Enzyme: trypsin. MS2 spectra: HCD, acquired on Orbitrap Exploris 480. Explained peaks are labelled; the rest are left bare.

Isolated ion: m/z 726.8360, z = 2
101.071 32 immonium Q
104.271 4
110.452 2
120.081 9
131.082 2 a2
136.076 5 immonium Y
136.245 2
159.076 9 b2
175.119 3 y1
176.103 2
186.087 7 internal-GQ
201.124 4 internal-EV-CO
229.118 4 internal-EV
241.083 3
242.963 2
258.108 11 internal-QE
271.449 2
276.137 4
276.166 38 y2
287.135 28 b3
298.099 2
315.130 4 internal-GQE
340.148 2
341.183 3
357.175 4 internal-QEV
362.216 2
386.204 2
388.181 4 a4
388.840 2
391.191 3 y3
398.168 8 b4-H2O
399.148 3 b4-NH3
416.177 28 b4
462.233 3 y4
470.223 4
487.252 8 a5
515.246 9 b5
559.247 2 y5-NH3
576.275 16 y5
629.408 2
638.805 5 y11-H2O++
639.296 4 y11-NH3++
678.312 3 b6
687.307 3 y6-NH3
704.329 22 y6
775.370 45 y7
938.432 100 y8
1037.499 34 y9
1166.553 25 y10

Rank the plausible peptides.
#1 TGQEVYAQNADTR - 99%

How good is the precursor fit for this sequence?
That is an error of -4.6 ppm, since the calculated m/z is 726.8393.

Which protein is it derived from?
Serine-type D-Ala-D-Ala carboxypeptidase (Pden_1757, A1B2W0), residues 50 to 62.

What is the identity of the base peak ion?
Peak m/z 938.432 -> y8: the last 8 residues (YAQNADTR), charge 1+.

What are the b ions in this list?
b2, b3, b4, b5 and b6.